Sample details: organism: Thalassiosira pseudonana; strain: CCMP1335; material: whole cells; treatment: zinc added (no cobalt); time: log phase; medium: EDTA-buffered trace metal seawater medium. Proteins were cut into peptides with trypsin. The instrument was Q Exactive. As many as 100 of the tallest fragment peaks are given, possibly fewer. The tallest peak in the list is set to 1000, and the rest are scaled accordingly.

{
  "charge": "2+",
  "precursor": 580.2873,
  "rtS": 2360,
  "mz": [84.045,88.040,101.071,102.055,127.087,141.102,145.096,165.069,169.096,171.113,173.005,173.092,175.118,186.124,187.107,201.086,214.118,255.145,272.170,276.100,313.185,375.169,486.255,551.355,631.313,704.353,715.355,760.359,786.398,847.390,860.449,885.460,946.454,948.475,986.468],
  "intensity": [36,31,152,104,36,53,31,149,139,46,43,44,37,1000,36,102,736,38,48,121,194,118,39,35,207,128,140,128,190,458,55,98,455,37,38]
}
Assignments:
- 175.118: y1
- 272.170: y2
- 631.313: y6
- 760.359: y7
- 847.390: y8
- 946.454: y9
- 214.118: b2
- 313.185: b3
- 255.145: y2-NH3
- 186.124: a2
- 169.096: internal VS-H2O
- 187.107: internal VS
- 84.045: imm(E-H2O)
- 102.055: imm(E)
Possible peptides:
1. NVVSESSANPR 0.99
Modified residues: none; Monoisotopic mass: 1158.5629 Da; Precursor mass error: -2.5 ppm; Matched intensity: 68%; Cleavages seen: 6 of 10; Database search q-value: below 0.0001; From protein: Pyrophosphate--fructose 6-phosphate 1-phosphotransferase (PFK2, B8BZ41); Precursor neutral mass: 1158.560 Da
Further peaks fit a co-eluting peptide: M(+15.99)QVAPDQEVK [z=2] - b2 276.100, b3 375.169, y6 715.355, y7 786.398, y8 885.460